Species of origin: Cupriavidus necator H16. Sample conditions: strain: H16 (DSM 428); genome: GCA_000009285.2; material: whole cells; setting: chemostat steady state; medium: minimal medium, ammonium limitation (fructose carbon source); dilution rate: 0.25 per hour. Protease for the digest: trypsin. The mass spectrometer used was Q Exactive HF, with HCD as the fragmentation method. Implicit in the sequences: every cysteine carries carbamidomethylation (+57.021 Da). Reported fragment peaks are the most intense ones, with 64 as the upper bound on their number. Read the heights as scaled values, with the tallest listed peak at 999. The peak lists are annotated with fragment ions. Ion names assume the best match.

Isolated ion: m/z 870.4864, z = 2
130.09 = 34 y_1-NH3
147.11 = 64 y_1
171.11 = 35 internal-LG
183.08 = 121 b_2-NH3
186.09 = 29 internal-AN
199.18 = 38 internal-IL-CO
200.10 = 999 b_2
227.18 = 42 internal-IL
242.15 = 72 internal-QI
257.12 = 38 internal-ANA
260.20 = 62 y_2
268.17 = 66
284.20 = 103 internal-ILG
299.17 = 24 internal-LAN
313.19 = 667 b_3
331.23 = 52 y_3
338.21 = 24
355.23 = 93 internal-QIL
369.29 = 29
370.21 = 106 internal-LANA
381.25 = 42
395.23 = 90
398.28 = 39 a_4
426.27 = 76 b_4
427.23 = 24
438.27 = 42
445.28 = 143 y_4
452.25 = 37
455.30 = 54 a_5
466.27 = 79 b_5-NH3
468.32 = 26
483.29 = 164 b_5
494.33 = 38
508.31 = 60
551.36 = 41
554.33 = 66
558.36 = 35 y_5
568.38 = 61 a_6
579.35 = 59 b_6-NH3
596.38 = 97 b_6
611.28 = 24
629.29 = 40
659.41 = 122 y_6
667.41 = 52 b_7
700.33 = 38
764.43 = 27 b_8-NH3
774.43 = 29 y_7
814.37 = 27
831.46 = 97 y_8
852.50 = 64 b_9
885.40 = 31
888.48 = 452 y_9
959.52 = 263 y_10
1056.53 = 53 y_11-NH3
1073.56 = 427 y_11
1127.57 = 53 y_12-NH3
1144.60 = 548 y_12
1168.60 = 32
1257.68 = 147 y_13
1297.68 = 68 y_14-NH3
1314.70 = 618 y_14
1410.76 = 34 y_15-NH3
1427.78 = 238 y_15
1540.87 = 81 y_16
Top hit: AQILGLANAGGDTINAIK (secure, 99%)
Elemental formula: C75H130N22O25; Precursor mass error: +0.3 ppm; Source protein: ABC transporter substrate-binding protein (H16_A3660, Q0K5K4); Position in protein: 222-239; Organism: Cupriavidus necator; Neutral mass: 1738.958 Da; Order not shown by the fragments: A1-Q2